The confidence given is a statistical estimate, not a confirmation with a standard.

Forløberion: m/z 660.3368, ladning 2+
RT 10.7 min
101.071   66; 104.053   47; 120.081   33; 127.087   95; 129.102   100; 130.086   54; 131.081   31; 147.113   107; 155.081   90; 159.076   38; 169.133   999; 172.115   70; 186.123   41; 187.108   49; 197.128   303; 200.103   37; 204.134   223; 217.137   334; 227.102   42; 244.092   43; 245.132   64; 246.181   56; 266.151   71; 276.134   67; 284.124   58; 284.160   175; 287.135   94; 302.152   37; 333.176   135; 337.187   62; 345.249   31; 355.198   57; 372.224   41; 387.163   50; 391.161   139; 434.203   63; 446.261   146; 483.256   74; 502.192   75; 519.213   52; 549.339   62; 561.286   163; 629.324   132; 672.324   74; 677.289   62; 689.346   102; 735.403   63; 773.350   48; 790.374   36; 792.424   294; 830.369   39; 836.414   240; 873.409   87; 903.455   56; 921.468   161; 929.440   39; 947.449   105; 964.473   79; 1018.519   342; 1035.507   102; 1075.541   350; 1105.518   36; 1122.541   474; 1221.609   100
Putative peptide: MLGPEGGEGFVVK
Confidence: 0.99
Close rivals: n/a
Molecular formula: C59H94N14O18S | Calculated mass: 1318.6591 Da | Error: -0.1 ppm | Bonds covered: 9 of 12 | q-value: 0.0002 | Order not shown by the fragments: M1-L2, G7-E8, G9-F10
Peak assignments: 147.113 (y1) | 246.181 (y2) | 345.249 (y3) | 549.339 (y5) | 735.403 (y7) | 792.424 (y8) | 921.468 (y9) | 1018.519 (y10) | 1075.541 (y11) | 245.132 (b2) | 302.152 (b3) | 129.102 (y1-18) | 130.086 (y1-17) | 903.455 (y9-18) | 217.137 (a2) | 244.092 (internal-EGG) | 284.124 (internal-GPE) | 391.161 (internal-GEGF) | 104.053 (Imm-M) | 120.081 (Imm-F)

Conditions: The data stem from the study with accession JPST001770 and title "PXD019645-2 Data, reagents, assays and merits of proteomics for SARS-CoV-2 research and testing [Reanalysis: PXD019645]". Digest: trypsin. Mass spectrometer used: Orbitrap Fusion Lumos.